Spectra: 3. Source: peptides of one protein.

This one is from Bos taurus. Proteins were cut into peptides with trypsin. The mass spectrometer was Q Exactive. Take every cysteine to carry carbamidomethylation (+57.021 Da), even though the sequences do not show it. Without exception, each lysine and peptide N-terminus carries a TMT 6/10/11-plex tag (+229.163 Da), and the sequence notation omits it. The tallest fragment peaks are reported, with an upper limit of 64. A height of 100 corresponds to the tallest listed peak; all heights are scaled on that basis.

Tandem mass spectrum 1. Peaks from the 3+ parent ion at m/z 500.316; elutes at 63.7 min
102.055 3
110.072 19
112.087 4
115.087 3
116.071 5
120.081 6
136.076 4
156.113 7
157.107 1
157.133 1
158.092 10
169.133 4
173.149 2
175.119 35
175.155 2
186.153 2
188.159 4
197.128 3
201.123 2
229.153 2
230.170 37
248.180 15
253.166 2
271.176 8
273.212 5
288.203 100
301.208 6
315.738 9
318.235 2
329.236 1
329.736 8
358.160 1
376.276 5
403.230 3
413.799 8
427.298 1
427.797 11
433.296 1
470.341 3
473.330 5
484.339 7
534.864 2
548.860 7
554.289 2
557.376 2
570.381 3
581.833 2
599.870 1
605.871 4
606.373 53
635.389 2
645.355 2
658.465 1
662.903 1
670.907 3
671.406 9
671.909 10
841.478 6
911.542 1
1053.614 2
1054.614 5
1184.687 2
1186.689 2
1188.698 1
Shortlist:
1. AKPVLEDLR - secure
Labelled peaks:
102.055 3 imm(E)
110.072 19 none
112.087 4 imm(R-NH3)
115.087 3 none
116.071 5 none
120.081 6 none
136.076 4 none
156.113 7 none
157.107 1 y1-H2O
157.133 1 none
158.092 10 y1-NH3
169.133 4 internal-PV-CO
173.149 2 none
175.119 35 y1
175.155 2 none
186.153 2 none
188.159 4 none
197.128 3 internal-PV
201.123 2 none
229.153 2 none
230.170 37 intact tag
248.180 15 none
253.166 2 none
271.176 8 y2-NH3
273.212 5 a1
288.203 100 y2
301.208 6 b1
315.738 9 none
318.235 2 none
329.236 1 none
329.736 8 b2++
358.160 1 internal-LED
376.276 5 none
403.230 3 y3
413.799 8 none
427.298 1 none
427.797 11 b4++
433.296 1 none
470.341 3 none
473.330 5 none
484.339 7 b5++
534.864 2 none
548.860 7 b6++
554.289 2 none
557.376 2 none
570.381 3 none
581.833 2 none
599.870 1 y8++
605.871 4 none
606.373 53 b7++
635.389 2 none
645.355 2 y5
658.465 1 b2
662.903 1 none
670.907 3 none
671.406 9 none
671.909 10 none
841.478 6 y7
911.542 1 none
1053.614 2 none
1054.614 5 none
1184.687 2 none
1186.689 2 none
1188.698 1 none

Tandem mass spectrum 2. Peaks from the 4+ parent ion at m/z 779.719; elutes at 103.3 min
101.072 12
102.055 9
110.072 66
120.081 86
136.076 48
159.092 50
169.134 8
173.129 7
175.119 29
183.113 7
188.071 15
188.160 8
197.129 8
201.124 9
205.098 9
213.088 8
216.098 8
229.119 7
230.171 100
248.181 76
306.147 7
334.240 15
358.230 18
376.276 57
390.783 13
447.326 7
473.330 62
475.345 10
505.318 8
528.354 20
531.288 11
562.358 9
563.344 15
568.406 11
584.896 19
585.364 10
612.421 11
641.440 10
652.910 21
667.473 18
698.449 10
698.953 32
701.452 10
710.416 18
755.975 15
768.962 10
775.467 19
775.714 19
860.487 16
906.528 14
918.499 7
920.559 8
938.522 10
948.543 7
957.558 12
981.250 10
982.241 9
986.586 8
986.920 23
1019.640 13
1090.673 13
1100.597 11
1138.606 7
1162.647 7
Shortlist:
1. QLNLKLLDNWDTLASTLSKVR - secure
Labelled peaks:
101.072 12 imm(Q)
102.055 9 none
110.072 66 none
120.081 86 none
136.076 48 none
159.092 50 imm(W)
169.134 8 none
173.129 7 none
175.119 29 y1
183.113 7 none
188.071 15 none
188.160 8 none
197.129 8 none
201.124 9 none
205.098 9 none
213.088 8 none
216.098 8 none
229.119 7 none
230.171 100 intact tag
248.181 76 none
306.147 7 none
334.240 15 none
358.230 18 b1
376.276 57 none
390.783 13 none
447.326 7 none
473.330 62 none
475.345 10 none
505.318 8 none
528.354 20 b5++
531.288 11 none
562.358 9 none
563.344 15 none
568.406 11 none
584.896 19 b6++
585.364 10 b3
612.421 11 none
641.440 10 b7++
652.910 21 y10++
667.473 18 none
698.449 10 b4
698.953 32 b8++
701.452 10 y4-NH3
710.416 18 none
755.975 15 b9++
768.962 10 none
775.467 19 prec-NH3++++
775.714 19 prec-NH3++++ isotope
860.487 16 y13++
906.528 14 b11++
918.499 7 none
920.559 8 none
938.522 10 none
948.543 7 b12-NH3++
957.558 12 none
981.250 10 b20+++
982.241 9 none
986.586 8 none
986.920 23 none
1019.640 13 y7
1090.673 13 y8
1100.597 11 none
1138.606 7 none
1162.647 7 none

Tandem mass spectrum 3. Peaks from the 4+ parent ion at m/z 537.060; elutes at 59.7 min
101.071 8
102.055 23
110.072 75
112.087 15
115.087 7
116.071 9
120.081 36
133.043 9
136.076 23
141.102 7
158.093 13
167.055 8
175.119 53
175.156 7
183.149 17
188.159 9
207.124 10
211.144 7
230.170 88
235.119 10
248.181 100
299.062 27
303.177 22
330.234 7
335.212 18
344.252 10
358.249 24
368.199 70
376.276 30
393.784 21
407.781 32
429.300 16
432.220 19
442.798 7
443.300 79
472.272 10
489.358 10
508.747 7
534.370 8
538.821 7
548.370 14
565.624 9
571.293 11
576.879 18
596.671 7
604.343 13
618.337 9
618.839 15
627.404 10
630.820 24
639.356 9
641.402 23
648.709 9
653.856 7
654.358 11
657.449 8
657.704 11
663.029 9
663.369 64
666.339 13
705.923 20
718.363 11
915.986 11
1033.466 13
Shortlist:
1. QKVAPLGEEFREGAR - secure
Labelled peaks:
101.071 8 imm(Q)
102.055 23 imm(E)
110.072 75 none
112.087 15 imm(R-NH3)
115.087 7 none
116.071 9 none
120.081 36 imm(F)
133.043 9 none
136.076 23 none
141.102 7 none
158.093 13 y1-NH3
167.055 8 none
175.119 53 y1
175.156 7 none
183.149 17 none
188.159 9 none
207.124 10 none
211.144 7 none
230.170 88 intact tag
235.119 10 none
248.181 100 none
299.062 27 none
303.177 22 y3
330.234 7 a1
335.212 18 none
344.252 10 none
358.249 24 b2++
368.199 70 y6++
376.276 30 none
393.784 21 none
407.781 32 b3++
429.300 16 none
432.220 19 y4
442.798 7 none
443.300 79 b4++
472.272 10 none
489.358 10 none
508.747 7 none
534.370 8 none
538.821 7 none
548.370 14 b6++
565.624 9 none
571.293 11 y5-NH3
576.879 18 b7++
596.671 7 y14+++
604.343 13 none
618.337 9 none
618.839 15 none
627.404 10 none
630.820 24 y11++
639.356 9 none
641.402 23 b8++
648.709 9 none
653.856 7 none
654.358 11 none
657.449 8 none
657.704 11 b14+++
663.029 9 none
663.369 64 none
666.339 13 y12++
705.923 20 b9++
718.363 11 y6-NH3
915.986 11 none
1033.466 13 y9-NH3

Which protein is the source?
Apolipoprotein A-I (APOA1, P15497).

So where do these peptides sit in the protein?
QLNLKLLDNWDTLASTLSKVR (64-84), QKVAPLGEEFREGAR (140-154), AKPVLEDLR (229-237).

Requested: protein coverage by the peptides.
17% of the protein: 45 of 265 residues.